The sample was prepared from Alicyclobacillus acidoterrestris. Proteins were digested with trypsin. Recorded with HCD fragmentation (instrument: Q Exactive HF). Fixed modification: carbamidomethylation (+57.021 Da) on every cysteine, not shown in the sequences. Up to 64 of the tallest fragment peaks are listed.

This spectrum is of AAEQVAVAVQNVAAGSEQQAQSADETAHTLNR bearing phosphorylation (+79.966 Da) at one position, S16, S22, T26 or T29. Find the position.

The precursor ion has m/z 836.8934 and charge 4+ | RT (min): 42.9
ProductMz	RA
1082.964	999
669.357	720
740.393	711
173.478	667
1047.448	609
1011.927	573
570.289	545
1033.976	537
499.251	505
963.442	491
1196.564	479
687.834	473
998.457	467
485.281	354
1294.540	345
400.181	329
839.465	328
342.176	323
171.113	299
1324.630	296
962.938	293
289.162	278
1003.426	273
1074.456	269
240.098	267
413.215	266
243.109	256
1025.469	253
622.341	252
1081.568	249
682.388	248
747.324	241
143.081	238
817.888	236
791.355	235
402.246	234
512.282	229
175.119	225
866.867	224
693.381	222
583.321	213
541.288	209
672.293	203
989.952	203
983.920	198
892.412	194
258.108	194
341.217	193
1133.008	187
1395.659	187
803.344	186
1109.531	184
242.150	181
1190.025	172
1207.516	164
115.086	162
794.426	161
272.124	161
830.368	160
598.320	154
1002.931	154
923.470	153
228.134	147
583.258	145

ion(s): y4 at 583.258 and y6 at 791.355 | fits: T29 | does not fit: T26. T29 accounts for y6 at 791.355, y7 at 892.412 and y10 at 1207.516, which S22 cannot do. Putting the modification on T29 matches y13++ at 747.324, y6 at 791.355 and y11 at 1294.540; putting it on S16 does not. The answer is T29, corresponding to AAEQVAVAVQNVAAGSEQQAQSADETAHT(ph)LNR.

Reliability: firm
Interpreted peaks: 115.086 = a2; 143.081 = b2; 171.113 = internal VA; 175.119 = y1; 228.134 = internal QV; 240.098 = internal EQ-H2O; 242.150 = internal AVA; 243.109 = internal QN; 258.108 = internal EQ; 272.124 = b3; 289.162 = y2; 341.217 = internal VAVA; 342.176 = internal VQN; 400.181 = b4; 402.246 = y3; 413.215 = internal AVQN; 485.281 = y4-H3PO4; 499.251 = b5; 570.289 = b6; 583.258 = y4; 622.341 = y5-H3PO4; 669.357 = b7; 693.381 = y6-H3PO4; 740.393 = b8; 747.324 = y13++; 791.355 = y6; 794.426 = y7-H3PO4; 839.465 = b9; 866.867 = y15-NH3++; 892.412 = y7; 923.470 = y8-H3PO4; 962.938 = y18-H3PO4++; 963.442 = y18-H3PO4++ 13C; 998.457 = y19-H3PO4++; 1002.931 = y18-H2O++; 1003.426 = y8-H2O; 1011.927 = y18++; 1033.976 = y20-H3PO4++; 1047.448 = y19++; 1074.456 = y20-NH3++; 1081.568 = b11; 1082.964 = y20++; 1109.531 = y10-H3PO4; 1196.564 = y11-H3PO4; 1207.516 = y10; 1294.540 = y11; 1324.630 = y12-H3PO4; 1395.659 = y13-H3PO4